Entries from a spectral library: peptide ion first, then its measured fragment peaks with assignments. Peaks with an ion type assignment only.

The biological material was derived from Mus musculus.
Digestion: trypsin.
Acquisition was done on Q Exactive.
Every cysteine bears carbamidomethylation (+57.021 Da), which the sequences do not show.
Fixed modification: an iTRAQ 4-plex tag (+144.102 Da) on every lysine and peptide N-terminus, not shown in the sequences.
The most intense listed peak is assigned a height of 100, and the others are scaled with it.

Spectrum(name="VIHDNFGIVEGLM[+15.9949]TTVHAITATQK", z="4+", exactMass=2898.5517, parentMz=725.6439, mz=[102.055,110.071,120.081,143.118,145.109,171.113,181.109,185.165,187.071,201.124,209.103,213.160,229.118,230.077,231.080,237.135,244.178,247.664,249.091,286.140,291.215,300.155,305.177,318.147,322.187,338.184,353.194,353.688,357.261,362.199,367.137,399.224,401.263,402.248,419.273,426.727,435.733,439.231,455.730,464.244,466.326,494.320,507.294,520.322,520.787,591.358,609.346,692.407,723.390,787.481,805.490,858.513,870.459,876.526,910.451,927.481,1012.572,1013.584,1040.562,1112.656,1213.698,1314.738], h=[3,33,27,7,7,7,2,2,6,3,10,2,5,2,3,2,7,12,3,12,23,2,33,2,3,2,8,8,8,65,3,2,2,11,9,2,16,2,14,100,6,7,16,22,7,17,14,36,11,2,17,2,6,25,3,28,3,30,6,2,2,5], assignment=["Imm-E","Imm-H","Imm-F","GI-CO internal","tag ion","GI internal","HA-CO internal","IV-CO internal","EG internal","TV internal","HA internal","IV internal","VE internal","DN internal","M[+15.9949]T-H2O internal","VH internal","b1","b3 2+","M[+15.9949]T internal","VEG internal","y1","EGL internal","b4 2+","GLM[+15.9949] internal","HAI internal","TVH internal","b5-H2O 2+","b5-NH3 2+","b2","b5 2+","HDN internal","GIVE internal","y2-H2O","y2-NH3","y2","b6-H2O 2+","b6 2+","TTVH internal","b7-NH3 2+","b7 2+","a3","b3","y8 2+","y3","b8 2+","y4","b4","y5","b5","y6-H2O","y6","y7-H2O","b6","y7","b7-NH3","b7","a8","y8","b8","y9","y10","y11"])
Confidence: near certain